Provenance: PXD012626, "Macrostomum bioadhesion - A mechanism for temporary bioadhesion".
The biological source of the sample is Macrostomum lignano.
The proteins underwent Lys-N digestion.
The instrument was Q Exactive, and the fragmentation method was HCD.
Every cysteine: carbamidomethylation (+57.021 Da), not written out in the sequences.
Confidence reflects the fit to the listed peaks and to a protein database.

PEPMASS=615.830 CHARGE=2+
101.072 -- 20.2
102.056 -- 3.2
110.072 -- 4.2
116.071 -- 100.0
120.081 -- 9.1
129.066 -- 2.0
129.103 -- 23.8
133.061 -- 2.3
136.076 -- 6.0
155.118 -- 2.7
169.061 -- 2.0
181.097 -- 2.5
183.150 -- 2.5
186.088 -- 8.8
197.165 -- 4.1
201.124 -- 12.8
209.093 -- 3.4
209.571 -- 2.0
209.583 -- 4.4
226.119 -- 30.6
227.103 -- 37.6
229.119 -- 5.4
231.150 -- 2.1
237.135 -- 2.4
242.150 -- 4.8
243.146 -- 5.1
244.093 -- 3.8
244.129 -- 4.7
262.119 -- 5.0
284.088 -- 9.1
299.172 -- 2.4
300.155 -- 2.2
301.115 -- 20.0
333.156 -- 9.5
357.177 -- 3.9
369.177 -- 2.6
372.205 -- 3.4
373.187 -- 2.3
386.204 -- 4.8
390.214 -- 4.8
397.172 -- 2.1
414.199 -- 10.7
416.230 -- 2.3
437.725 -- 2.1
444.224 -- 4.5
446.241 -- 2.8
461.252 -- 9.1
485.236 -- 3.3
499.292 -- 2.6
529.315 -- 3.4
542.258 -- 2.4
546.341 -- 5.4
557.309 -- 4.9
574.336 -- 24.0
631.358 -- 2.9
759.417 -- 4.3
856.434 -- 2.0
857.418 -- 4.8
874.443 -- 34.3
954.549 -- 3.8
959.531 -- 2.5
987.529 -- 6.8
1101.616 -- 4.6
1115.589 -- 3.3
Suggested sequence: KNFAIGQDIQP, probability 99%
Formula: C55H87N15O17
Share of listed intensity explained: 79%
Cleavages seen: 9 of 10
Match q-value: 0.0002
Neutral mass: 1229.645 Da
Identified fragments:
mz,ion
116.071,y(1)+
227.103,y(2)-NH3+
874.443,b(8)+
226.119,b(2)-NH3+
574.336,b(5)+
101.072,Imm-Q
301.115,int(GQD)
201.124,int(DI-CO)
414.199,int(IGQD)
333.156,int(NFA)
120.081,Imm-F
461.252,b(4)+
186.088,int(GQ)
987.529,b(9)+
546.341,a(5)+
229.119,int(DI)
243.146,b(2)+
262.119,int(NF)
557.309,b(5)-NH3+
390.214,b(3)+
857.418,b(8)-NH3+
242.150,int(IQ)
244.129,y(2)+
444.224,b(4)-NH3+
759.417,b(7)+
357.177,int(QDI)
244.093,int(QD)
372.205,b(3)-H2O+
485.236,int(QDIQ)
1115.589,b(10)+
631.358,b(6)+
446.241,int(NFAI)
959.531,a(9)+
299.172,int(IGQ)
373.187,b(3)-NH3+
437.725,b(8)++
856.434,b(8)-H2O+